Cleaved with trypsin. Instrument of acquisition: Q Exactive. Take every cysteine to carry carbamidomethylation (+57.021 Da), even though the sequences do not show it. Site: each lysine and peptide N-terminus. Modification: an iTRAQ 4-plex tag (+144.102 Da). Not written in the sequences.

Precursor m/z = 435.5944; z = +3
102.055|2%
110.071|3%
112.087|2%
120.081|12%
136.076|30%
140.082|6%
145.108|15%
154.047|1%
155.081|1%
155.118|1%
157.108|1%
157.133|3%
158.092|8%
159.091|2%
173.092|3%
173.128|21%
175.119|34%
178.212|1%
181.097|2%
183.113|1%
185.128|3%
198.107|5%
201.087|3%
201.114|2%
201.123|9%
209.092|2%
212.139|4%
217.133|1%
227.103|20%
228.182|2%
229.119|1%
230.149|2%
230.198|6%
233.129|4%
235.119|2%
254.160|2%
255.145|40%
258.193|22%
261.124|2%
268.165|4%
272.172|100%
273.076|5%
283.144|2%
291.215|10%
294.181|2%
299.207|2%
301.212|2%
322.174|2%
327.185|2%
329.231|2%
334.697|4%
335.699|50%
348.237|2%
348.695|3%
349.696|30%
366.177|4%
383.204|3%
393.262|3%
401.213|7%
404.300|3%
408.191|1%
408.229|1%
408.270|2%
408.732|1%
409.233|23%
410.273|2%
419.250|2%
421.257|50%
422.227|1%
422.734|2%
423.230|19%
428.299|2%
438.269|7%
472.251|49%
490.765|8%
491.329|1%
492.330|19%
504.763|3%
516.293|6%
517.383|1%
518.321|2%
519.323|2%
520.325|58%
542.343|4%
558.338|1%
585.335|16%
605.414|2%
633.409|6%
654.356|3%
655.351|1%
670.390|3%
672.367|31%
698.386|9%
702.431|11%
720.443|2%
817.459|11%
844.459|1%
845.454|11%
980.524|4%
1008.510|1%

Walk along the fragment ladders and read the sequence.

The 3+ precursor ion, m/z 435.5944, has neutral mass 1303.761 Da.

Take water plus a proton (19.018) as the start and read the y series from the C-terminus:
y1 175.119: +156.101 = R
y2 272.172: +97.053 = P
y3 401.213: +129.041 = E
y4 472.251: +71.038 = A
y5 585.335: +113.084 = L/I
y6 672.367: +87.032 = S
Spacing between the final y ion and MH+: 632.40 = unidentified residues

With a proton (1.007) as the starting point, the b ladder from the N-terminus reads:
b1 258.193: +257.186 = L/I with the terminal +144.10
b2 421.257: +163.064 = Y
b3 520.325: +99.068 = V
b4 633.409: +113.084 = L/I
b5 720.443: +87.034 = S

The peptide assignment is IYVISLAEPR, for which the calculated mass is 1303.762 Da. The masses do not tell L from I, so that choice is not read from the ladders.

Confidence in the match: 99%
Fragment annotation: 102.055: E immonium, 112.087: R-NH3 immonium, 136.076: Y immonium, 145.108: tag ion, 157.108: y1-H2O, 157.133: internal LA-CO, 158.092: y1-NH3, 173.092: internal AE-CO, 173.128: internal IS-CO, 175.119: y1, 183.113: internal IS-H2O, 185.128: internal LA, 201.087: internal AE, 201.123: internal IS, 209.092: internal EP-H2O, 227.103: internal EP, 230.198: a1, 254.160: y2-H2O, 255.145: y2-NH3, 258.193: b1, 272.172: y2, 383.204: y3-H2O, 393.262: a2, 401.213: y3, 421.257: b2, 472.251: y4, 492.330: a3, 520.325: b3, 585.335: y5, 605.414: a4, 633.409: b4, 654.356: y6-H2O, 672.367: y6, 702.431: b5-H2O, 720.443: b5